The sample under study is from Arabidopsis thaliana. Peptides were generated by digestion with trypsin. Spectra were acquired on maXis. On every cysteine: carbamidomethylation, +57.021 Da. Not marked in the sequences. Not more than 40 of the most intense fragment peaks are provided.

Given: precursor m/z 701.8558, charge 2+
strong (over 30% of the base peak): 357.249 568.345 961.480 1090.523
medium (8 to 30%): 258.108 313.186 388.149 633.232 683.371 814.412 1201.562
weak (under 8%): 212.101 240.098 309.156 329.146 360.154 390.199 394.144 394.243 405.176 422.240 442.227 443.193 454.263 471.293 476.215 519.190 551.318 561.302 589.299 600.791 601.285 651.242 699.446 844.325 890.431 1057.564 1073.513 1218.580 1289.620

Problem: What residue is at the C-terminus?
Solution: K, lysine.

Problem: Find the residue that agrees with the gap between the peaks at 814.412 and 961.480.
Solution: The residue matching the gap of 147.068 is phenylalanine (F), residue mass 147.068.

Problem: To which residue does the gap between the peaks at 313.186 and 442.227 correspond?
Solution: Gap: 129.041 | Match: glutamate (E) | Residue mass: 129.043

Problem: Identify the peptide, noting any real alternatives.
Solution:
1. LAQEFMDPNPIK (high, 99%)

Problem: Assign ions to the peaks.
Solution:
m/z 212.101: internal PN
m/z 240.098: internal QE-H2O
m/z 258.108: internal QE
m/z 309.156: internal PNP
m/z 313.186: b3
m/z 329.146: internal AQE
m/z 357.249: y3
m/z 394.144: internal FMD
m/z 405.176: internal QEF
m/z 422.240: internal PNPI
m/z 442.227: b4
m/z 454.263: y4-NH3
m/z 471.293: y4
m/z 476.215: internal AQEF
m/z 551.318: y5-NH3
m/z 561.302: a5
m/z 568.345: y5
m/z 589.299: b5
m/z 600.791: y10-H2O(2+)
m/z 601.285: y10-NH3(2+)
m/z 683.371: y6
m/z 814.412: y7
m/z 961.480: y8
m/z 1090.523: y9
m/z 1201.562: y10-NH3
m/z 1218.580: y10
m/z 1289.620: y11